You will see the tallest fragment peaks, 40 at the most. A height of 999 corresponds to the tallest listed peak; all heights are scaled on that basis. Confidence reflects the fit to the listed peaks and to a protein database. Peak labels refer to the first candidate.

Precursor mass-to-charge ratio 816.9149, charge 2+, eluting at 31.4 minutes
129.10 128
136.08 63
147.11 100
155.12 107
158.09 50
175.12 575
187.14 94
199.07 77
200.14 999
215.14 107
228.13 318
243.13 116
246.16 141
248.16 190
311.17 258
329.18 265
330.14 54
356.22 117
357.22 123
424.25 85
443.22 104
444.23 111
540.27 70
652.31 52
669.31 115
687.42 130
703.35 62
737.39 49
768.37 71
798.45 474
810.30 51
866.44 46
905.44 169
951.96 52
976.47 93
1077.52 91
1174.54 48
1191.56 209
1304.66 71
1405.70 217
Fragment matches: {"y(1)+": 147.11, "y(2)+": 248.16, "y(4)+": 540.27, "y(5)+": 669.31, "y(6)+": 768.37, "y(7)+": 905.44, "y(8)+": 976.47, "y(9)+": 1077.52, "y(10)+": 1191.56, "y(11)+": 1304.66, "y(12)+": 1405.70, "y(12)++": 703.35, "b(2)+": 228.13, "b(3)+": 329.18, "y(1)-H2O+": 129.10, "y(10)-NH3+": 1174.54, "b(3)-H2O+": 311.17, "b(4)-H2O+": 424.25, "a(2)+": 200.14, "internal IT-CO": 187.14, "internal IT": 215.14, "imm(Y)": 136.08}
Likeliest peptide: (cam)-GITINTAHVEYETK (0.65) or something unlisted (0.35)
Measured neutral mass: 1631.815 Da

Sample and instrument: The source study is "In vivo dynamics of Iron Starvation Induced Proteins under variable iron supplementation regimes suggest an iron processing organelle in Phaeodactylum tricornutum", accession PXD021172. The sample analysed here came from Phaeodactylum tricornutum. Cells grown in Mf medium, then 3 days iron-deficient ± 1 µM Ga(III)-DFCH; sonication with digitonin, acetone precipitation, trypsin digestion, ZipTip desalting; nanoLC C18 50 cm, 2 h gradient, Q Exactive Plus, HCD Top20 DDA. The digest was prepared with trypsin. What were the spectra measured on? Q Exactive Plus.